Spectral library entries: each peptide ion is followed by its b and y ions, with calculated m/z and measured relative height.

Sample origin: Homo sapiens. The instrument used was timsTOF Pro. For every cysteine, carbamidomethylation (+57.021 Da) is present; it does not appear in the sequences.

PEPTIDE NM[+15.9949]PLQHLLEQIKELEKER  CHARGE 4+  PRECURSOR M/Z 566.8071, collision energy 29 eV
262.086[1000] b2
466.264[878] y7++
586.835[916] y9++
651.357[607] y10++
667.350[645] b11++
674.383[878] y5
803.426[346] y6
832.970[636] y13++
931.521[393] y7

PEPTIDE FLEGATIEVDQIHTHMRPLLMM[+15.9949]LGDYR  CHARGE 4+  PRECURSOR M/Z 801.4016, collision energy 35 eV
261.160[589] b2
338.182[860] y2
390.202[488] b3
447.224[930] b4
507.741[520] y8++
510.231[597] y4
518.261[566] b5
619.309[550] b6
623.315[419] y5
690.860[574] y11++
732.393[791] b7
756.380[651] y12++
875.433[434] y14++
911.943[760] b16++
943.963[837] y15++
960.504[457] b9
1000.505[380] y16++
1038.520[644] b18++
1064.534[411] y17++
1122.048[349] y18++
1171.582[473] y19++
1203.589[372] b11
1224.612[481] y10
1236.103[814] y20++
1292.645[1000] y21++

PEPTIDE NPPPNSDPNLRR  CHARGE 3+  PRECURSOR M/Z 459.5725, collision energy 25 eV
309.156[478] b3
328.204[883] y5++
429.233[775] y7++
444.304[595] y3
486.254[648] y8++
534.781[1000] y9++
583.307[577] y10++
655.400[559] y5
722.310[459] b7
770.427[81] y6

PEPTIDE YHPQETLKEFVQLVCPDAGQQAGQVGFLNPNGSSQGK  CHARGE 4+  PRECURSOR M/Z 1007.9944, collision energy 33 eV
301.130[296] b2
332.193[239] y3
387.691[52] y8++
398.182[507] b3
419.225[235] y4
444.712[540] y9++
506.257[338] y5
563.278[127] y6
574.788[629] y11++
603.299[535] y12++
652.833[282] y13++
677.321[263] y7
686.848[427] b11++
716.863[375] y14++
745.373[446] y15++
750.878[460] b12++
756.331[347] b6
774.374[568] y8
780.892[258] y16++
807.420[357] b13++
844.921[404] y17++
856.954[131] b14++
888.417[1000] y9
908.950[418] y18++
936.969[493] b15++
937.461[455] y19++
985.496[484] b16++
1001.501[108] y10
1043.009[418] b17++
1078.528[272] b18++
1079.020[108] y22++
1148.569[239] y11
1159.035[178] y23++
1205.591[432] y12
1208.569[460] y24++
1304.659[169] y13
1363.156[117] b24++
1514.735[249] b27++
1560.776[94] y16

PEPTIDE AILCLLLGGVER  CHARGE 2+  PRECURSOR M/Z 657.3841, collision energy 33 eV
298.213[65] b3
304.162[206] y2
458.243[202] b4
460.251[260] y4
517.273[672] y5
571.327[203] b5
630.357[1000] y6
684.411[155] b6
743.441[657] y7
797.495[73] b7
854.517[86] b8
856.525[543] y8
911.538[124] b9
1016.556[144] y9
1129.640[217] y10

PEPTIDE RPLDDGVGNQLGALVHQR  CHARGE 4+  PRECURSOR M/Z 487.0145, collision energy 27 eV
254.161[512] b2
303.178[587] y2
362.217[413] y6++
367.245[573] b3
377.198[493] b7++
405.709[488] b8++
440.236[319] y3
482.272[174] b4
511.299[197] y9++
539.305[193] y4
597.299[343] b5
652.389[732] y5
654.321[1000] b6
723.426[131] y6
753.389[314] b7
753.407[221] b15++
780.448[530] y7
810.410[338] b8
893.532[249] y8
924.453[174] b9

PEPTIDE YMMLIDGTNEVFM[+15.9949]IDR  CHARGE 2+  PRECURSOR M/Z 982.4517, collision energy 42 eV
295.111[837] b2
426.152[638] b3
539.236[1000] b4
550.265[566] y4
652.320[525] b5
697.334[143] y5
767.347[377] b6
796.402[286] y6
824.368[286] b7
925.416[271] b8
925.445[337] y7
1039.488[245] y8
1140.535[275] y9
1168.501[199] b10
1197.557[271] y10
1312.584[194] y11
1425.668[424] y12

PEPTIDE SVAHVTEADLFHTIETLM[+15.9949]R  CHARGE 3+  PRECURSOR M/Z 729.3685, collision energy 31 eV
258.145[758] b3
395.204[800] b4
536.286[737] y4
595.320[200] b6
638.840[1000] y10++
654.323[642] b12++
665.329[895] y5
704.846[663] b13++
724.362[705] b7
778.413[474] y6
795.400[495] b8
846.917[979] y14++
879.460[347] y7
896.451[484] y15++
910.427[674] b9
964.980[95] y16++
1016.519[832] y8
1023.511[484] b10
1170.579[832] b11

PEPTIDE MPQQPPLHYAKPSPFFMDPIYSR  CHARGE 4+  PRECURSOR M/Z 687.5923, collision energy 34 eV
318.179[758] y5++
357.159[438] b3
425.214[383] y3
485.218[883] b4
538.298[828] y4
635.351[1000] y5
636.808[875] y10++
679.323[828] b6
680.324[438] y11++
738.377[844] b13++
750.378[500] y6
792.407[430] b7
881.419[484] y7
1028.487[203] y8
1132.072[711] y19++
1272.608[352] y10

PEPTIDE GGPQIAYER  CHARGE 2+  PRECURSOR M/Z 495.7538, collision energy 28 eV
304.162[123] y2
340.162[409] b4
453.246[184] b5
467.225[56] y3
538.262[1000] y4
651.346[443] y5
779.405[443] y6
876.457[304] y7

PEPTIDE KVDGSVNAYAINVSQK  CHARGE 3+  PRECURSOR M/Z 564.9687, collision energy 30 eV
350.685[691] b7++
362.203[735] y3
461.272[654] y4
487.251[713] b5
575.315[743] y5
586.320[574] b6
688.399[360] y6
759.436[1000] y7
771.400[375] b8
922.499[824] y8
1118.584[860] b11

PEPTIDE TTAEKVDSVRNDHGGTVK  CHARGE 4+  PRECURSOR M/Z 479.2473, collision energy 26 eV
404.250[760] y4
461.272[994] y5
466.240[702] b9++
541.789[409] y10++
585.305[468] y11++
598.331[292] y6
642.818[1000] y12++
658.826[450] b12++
692.352[631] y13++
727.355[521] b13++
1284.629[462] y12